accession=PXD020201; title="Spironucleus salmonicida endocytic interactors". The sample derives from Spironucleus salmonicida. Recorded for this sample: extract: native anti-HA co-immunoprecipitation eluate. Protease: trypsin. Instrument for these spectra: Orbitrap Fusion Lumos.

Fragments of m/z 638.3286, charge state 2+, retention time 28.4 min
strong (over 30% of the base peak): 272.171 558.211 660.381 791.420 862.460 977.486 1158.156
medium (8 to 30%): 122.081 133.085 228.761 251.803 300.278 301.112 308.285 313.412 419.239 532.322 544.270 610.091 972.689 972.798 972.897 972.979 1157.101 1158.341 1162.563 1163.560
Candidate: LGQDAMQIFPR (prob. 99%)
Modified residues: none
Error: -1.2 ppm
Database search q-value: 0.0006
Fragment annotation: {"272.171": "y(2)", "419.239": "y(3)", "532.322": "y(4)", "660.381": "y(5)", "791.420": "y(6)", "862.460": "y(7)", "977.486": "y(8)", "1162.563": "y(10)", "544.270": "y(9)-18(2+)", "301.112": "internal GQD", "1163.560": "y(10) isotope"}